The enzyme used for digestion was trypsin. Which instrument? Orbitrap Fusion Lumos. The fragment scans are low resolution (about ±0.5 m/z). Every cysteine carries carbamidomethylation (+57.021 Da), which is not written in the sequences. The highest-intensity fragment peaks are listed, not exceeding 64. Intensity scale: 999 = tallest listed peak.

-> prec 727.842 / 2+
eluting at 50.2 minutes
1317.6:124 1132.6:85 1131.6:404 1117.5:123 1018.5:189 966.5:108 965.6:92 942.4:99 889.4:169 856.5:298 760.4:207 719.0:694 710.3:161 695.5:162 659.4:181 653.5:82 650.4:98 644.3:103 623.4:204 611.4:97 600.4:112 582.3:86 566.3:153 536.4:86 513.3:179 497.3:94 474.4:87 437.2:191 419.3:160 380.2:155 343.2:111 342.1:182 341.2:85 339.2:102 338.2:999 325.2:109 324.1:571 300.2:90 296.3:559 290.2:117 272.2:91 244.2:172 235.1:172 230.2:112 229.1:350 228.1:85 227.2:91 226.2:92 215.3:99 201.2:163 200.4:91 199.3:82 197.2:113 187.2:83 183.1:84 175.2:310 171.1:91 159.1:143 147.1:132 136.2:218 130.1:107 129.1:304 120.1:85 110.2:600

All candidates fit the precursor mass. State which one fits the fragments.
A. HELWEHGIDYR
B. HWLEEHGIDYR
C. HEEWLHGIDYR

The answer is B.

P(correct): 99%
Labelled peaks: 175.2 -> y1 | 338.2 -> y2 | 623.4 -> y5 | 760.4 -> y6 | 1018.5 -> y8 | 1131.6 -> y9 | 1317.6 -> y10 | 659.4 -> y10^2 | 324.1 -> b2 | 437.2 -> b3 | 695.5 -> b5 | 1117.5 -> b9 | 419.3 -> b3-H2O | 296.3 -> a2 | 566.3 -> b4 or y4 | 889.4 -> b7 or y7 | 719.0 -> p-H2O^2 | 136.2 -> Y immonium | 159.1 -> W immonium | 1132.6 -> y9 M+1